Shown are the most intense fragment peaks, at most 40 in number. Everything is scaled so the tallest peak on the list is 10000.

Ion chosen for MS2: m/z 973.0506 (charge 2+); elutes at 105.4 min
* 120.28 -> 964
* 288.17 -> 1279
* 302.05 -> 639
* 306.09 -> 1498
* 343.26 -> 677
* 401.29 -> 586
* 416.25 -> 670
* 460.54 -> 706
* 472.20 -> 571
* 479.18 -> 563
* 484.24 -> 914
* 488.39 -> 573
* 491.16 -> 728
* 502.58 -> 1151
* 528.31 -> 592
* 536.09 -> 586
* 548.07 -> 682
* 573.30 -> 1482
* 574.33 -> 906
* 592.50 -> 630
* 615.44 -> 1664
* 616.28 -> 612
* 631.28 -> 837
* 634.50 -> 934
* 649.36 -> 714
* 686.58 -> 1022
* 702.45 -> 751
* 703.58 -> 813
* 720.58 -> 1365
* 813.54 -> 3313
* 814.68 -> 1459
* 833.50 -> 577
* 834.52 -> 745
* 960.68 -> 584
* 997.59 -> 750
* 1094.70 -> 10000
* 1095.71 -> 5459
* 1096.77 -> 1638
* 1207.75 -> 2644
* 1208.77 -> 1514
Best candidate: FASLATFLPALPLAGAQTR
Estimated confidence: fairly high
Chemical formula: C91H145N23O24 | Calculated mass: 1944.0833 Da | Mass error: +1.7 ppm | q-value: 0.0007
Matched peaks:
mz,ion
288.17,b3-H2O
306.09,b3
401.29,b4-H2O
472.20,b5-H2O
548.07,y11^2
573.30,b6-H2O
813.54,y8
814.68,y8 iso1
833.50,b8-H2O
834.52,b8-NH3
997.59,y10
1094.70,y11
1095.71,y11 iso1
1207.75,y12
1208.77,y12 iso1

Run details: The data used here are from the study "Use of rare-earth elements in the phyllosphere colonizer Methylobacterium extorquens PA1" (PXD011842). The sample material stems from Methylorubrum extorquens PA1. Sample details: strain: PA1; material: bacterial cells. Proteins were cut into peptides with trypsin. Precursors were fragmented using HCD; instrument: Orbitrap Fusion. Fragments were measured at unit resolution, so match them within 0.5 m/z.